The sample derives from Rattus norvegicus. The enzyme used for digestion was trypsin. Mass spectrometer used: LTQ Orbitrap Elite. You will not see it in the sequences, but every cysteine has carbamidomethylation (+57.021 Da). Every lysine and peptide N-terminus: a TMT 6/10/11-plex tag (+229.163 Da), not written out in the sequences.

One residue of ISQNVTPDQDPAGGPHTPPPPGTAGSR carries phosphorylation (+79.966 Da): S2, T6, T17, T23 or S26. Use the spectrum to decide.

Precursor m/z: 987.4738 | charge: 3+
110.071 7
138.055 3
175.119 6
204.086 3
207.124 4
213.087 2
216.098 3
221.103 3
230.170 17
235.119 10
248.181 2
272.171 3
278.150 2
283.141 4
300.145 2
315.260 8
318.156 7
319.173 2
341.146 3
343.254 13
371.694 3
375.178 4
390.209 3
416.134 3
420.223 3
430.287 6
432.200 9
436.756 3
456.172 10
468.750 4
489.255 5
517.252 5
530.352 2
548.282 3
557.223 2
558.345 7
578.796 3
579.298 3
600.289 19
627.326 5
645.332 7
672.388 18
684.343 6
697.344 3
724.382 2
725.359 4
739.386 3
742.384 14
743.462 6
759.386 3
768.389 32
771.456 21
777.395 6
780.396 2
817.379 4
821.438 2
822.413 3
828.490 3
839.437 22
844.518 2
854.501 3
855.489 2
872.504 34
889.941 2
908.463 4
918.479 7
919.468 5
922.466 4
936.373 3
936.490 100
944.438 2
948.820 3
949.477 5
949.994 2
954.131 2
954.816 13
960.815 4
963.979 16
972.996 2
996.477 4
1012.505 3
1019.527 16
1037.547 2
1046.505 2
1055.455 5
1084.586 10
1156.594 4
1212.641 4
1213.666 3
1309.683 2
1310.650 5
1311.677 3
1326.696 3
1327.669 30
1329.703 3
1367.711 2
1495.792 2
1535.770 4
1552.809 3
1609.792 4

The peptide is ISQNVTPDQDPAGGPHT[Phospho]PPPPGTAGSR; the site is T17. The assignment to T17 agrees with y8 at 742.384, y9 at 839.437 and y10 at 936.490, while the assignment to T23 does not. The site that agrees with y8 at 742.384, y9 at 839.437 and y10 at 936.490 is T17 and not S26. The ions b6 at 872.504, b8 at 1084.586 and b10 at 1327.669 fit T17 and not T6.

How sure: 99%
Labelled peaks: 175.119 is y1, 319.173 is y3, 390.209 is y4, 548.282 is y6, 645.332 is y7, 742.384 is y8, 371.694 is y8++, 839.437 is y9, 420.223 is y9++, 936.490 is y10, 468.750 is y10++, 817.379 is y17++, 343.254 is b1, 430.287 is b2, 558.345 is b3, 672.388 is b4, 771.456 is b5, 872.504 is b6, 1084.586 is b8, 1212.641 is b9, 1327.669 is b10, 1609.792 is b14, 922.466 is b16++, 627.326 is y7-H2O, 725.359 is y8-NH3, 822.413 is y9-NH3, 918.479 is y10-H2O, 919.468 is y10-NH3, 1019.527 is y11-H3PO4, 1156.594 is y12-H3PO4, 578.796 is y12-H3PO4++, 684.343 is y15-H3PO4++, 768.389 is y17-H3PO4++, 889.941 is y19-H3PO4++, 1046.505 is y22-H3PO4++, 854.501 is b6-H2O, 1310.650 is b10-NH3, 963.979 is b17-H3PO4++, 1012.505 is b18-H3PO4++, 315.260 is a1, 530.352 is a3, 743.462 is a5, 954.816 is parent-H3PO4+++, 207.124 is internal PH-CO, 213.087 is internal PD, 216.098 is internal SQ, 235.119 is internal PH, 283.141 is internal PAGG, 341.146 is internal PDQ, 416.134 is internal PHT[Phospho], 456.172 is internal PDQD, 517.252 is internal PAGGPH, 110.071 is imm H, 230.170 is intact tag, 579.298 is y12-H3PO4++ M+1